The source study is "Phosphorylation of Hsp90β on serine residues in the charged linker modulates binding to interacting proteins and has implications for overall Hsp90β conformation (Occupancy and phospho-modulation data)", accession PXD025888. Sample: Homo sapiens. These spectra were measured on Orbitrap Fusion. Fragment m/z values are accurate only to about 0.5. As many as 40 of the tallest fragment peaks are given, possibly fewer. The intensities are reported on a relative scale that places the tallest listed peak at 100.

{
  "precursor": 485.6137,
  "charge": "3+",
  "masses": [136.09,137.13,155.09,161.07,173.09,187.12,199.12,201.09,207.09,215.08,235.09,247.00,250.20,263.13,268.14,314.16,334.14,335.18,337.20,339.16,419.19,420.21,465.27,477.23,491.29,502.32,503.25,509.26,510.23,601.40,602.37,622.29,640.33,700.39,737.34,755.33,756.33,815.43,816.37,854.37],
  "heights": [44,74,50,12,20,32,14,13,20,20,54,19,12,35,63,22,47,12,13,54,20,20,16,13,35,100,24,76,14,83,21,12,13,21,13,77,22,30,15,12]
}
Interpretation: K[+8.0142]TVTAMDVVYALK[+8.0142]
Certainty: near certain, 99%
Mods: a heavy SILAC label on K1 and a heavy SILAC label on K13 | Matched intensity: 71% | Cleavages seen: 8 of 12 | Species: Homo sapiens | Neutral mass: 1453.819 Da | Residues the ladder does not order: K1-V3, T4-M6
Matched peaks:
| m/z | ion |
|---|---|
| 502.32 | y4 |
| 601.40 | y5 |
| 755.33 | b7 |
| 509.26 | b5 or y9^2 |
| 137.13 | y1-H2O |
| 268.14 | y2 |
| 339.16 | y3 |
| 155.09 | y1 |
| 136.09 | imm Y |
| 491.29 | b5-H2O |
| 815.43 | y7 |
| 503.25 | y4 13C |
| 756.33 | b7 13C |
| 700.39 | y6 |
| 602.37 | y5 13C |
| 419.19 | b8-NH3^2 or b8-H2O^2 |
| 816.37 | y7 13C |
| 337.20 | b3 |
| 477.23 | b9^2 |
| 737.34 | b7-H2O |
| 640.33 | b6 |
| 854.37 | b8 |
| 622.29 | b6-H2O |
| 250.20 | y2-H2O |